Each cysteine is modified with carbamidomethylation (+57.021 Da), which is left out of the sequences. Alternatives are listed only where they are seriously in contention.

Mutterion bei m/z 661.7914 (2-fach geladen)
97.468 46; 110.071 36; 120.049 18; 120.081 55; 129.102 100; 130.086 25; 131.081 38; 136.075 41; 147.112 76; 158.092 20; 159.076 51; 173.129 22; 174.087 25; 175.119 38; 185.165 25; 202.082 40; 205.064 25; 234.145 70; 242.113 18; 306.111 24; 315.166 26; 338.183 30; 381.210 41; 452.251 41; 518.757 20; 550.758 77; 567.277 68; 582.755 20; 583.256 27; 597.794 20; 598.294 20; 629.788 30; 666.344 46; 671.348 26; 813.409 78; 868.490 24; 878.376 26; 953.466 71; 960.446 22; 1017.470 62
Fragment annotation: y1 147.112; y2 234.145; y3 381.210; y4 452.251; y5 567.277; y6 666.344; y7 813.409; y8 960.446; y9 1017.470; y10^2+ 582.755; b2 159.076; b3 306.111; y1-H2O 129.102; y1-NH3 130.086; y9-CH4SO 953.466; y10-CH4SO^2+ 550.758; b3-CH4SO 242.113; b9-CH4SO 878.376; a2 131.081; precursor-CH4SO^2+ 629.788; int M(ox)G 205.064; imm F 120.081; y10^2+ iso1 583.256
Proposed peptide: SAM(ox)GM(ox)FVDAFSK
Probability: 99%
Competing matches: none in contention
PTMs: oxidation on M3 and oxidation on M5
Formula: C57H87N13O19S2
Precursor error: -0.0 ppm
Explained intensity: 70%
Species: Homo sapiens
Order not shown by the fragments: S1-A2

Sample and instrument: Species: Homo sapiens. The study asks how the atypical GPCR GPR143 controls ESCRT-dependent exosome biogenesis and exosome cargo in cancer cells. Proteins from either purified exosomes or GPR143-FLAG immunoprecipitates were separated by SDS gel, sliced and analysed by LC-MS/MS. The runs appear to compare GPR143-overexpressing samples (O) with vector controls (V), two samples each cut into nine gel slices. Note that the instrument was Q Exactive.